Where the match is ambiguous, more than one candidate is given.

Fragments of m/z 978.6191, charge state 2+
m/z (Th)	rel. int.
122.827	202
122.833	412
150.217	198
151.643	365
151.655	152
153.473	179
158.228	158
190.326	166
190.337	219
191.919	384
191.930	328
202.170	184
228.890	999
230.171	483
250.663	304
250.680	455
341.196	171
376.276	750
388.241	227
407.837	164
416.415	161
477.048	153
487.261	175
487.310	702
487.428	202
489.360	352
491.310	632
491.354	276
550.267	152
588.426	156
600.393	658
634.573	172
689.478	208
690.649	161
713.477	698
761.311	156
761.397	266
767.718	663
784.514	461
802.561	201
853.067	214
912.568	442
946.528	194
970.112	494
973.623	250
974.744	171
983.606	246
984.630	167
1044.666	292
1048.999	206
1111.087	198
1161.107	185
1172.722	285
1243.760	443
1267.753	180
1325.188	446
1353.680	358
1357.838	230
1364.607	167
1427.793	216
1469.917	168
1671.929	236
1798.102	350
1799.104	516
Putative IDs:
- [TMT6plex]-GTVLLAQAGNLTVLK[TMT6plex] 0.99
Molecular formula: C83[13C]8H160N20[15N]2O24 | Matched intensity: 39% | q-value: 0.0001 | Observed mass: 1955.224 Da
Matched peaks: 376.276 y1+ | 489.360 y2+ | 588.426 y3+ | 689.478 y4+ | 802.561 y5+ | 973.623 y7+ | 1044.666 y8+ | 1172.722 y9+ | 1243.760 y10+ | 1469.917 y12+ | 388.241 b2+ | 487.310 b3+ | 600.393 b4+ | 713.477 b5+ | 784.514 b6+ | 912.568 b7+ | 983.606 b8+ | 1267.753 b11+ | 970.112 precursor-NH3++ | 230.171 intact tag

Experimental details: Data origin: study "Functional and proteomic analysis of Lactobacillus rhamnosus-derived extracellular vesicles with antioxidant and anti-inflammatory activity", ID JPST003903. This sample is of Lacticaseibacillus rhamnosus origin. Vesicles lysed in 8 M urea, reduced with DTT, alkylated with iodoacetamide, trypsin digested, C18 desalted, TMT 6-plex labelled and pooled; nano-LC on PepMap C18 50 cm, 180 min gradient, Orbitrap Exploris 480. Sample details: strain: BS-Pro-8 (KCTC 15876BP); material: bacterial vesicles (extracellular vesicles and cell-derived vesicles, pooled); method: TMT 6-plex, nano-LC C18, Orbitrap Exploris 480; tmt channels: extracellular vesicles and cell-derived vesicles. Digestion protease: trypsin. Ion dissociation was performed by HCD.